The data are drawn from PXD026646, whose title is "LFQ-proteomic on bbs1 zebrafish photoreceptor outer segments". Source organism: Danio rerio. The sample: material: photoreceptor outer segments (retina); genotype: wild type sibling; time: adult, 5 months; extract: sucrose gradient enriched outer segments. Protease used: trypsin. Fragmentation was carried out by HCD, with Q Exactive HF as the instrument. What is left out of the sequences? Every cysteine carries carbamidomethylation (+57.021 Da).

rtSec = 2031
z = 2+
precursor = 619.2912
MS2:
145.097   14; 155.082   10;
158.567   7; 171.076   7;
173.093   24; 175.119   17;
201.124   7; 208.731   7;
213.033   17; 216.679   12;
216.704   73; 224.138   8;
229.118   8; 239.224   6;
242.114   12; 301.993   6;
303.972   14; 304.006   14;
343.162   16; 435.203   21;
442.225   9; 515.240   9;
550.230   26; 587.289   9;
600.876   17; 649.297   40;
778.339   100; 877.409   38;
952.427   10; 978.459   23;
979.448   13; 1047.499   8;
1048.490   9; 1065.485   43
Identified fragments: [(175.119, "y1 +R"), (435.203, "y3 +ME"), (550.230, "y4 +D"), (649.297, "y5 +V"), (778.339, "y6 +E"), (877.409, "y7 +V"), (978.459, "y8 +T"), (1065.485, "y9 +S"), (173.093, "b2 +AT"), (155.082, "b2-H2O"), (242.114, "b3-H2O"), (343.162, "b4-H2O"), (442.225, "b5-H2O"), (145.097, "a2"), (201.124, "internal-TV"), (229.118, "internal-VE")]
Ranked matches:
- ATSTVEVDMER	99%
Modified residues: none | Chemical formula: C49H84N14O21S | Monoisotopic mass: 1236.5656 Da | Error: +1.8 ppm | Matched intensity: 63% | Cleavages seen: 8 of 10 | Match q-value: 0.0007 | Protein's organism: Danio rerio | Neutral mass: 1236.568 Da | Residues the ladder does not order: A1-T2, M9-E10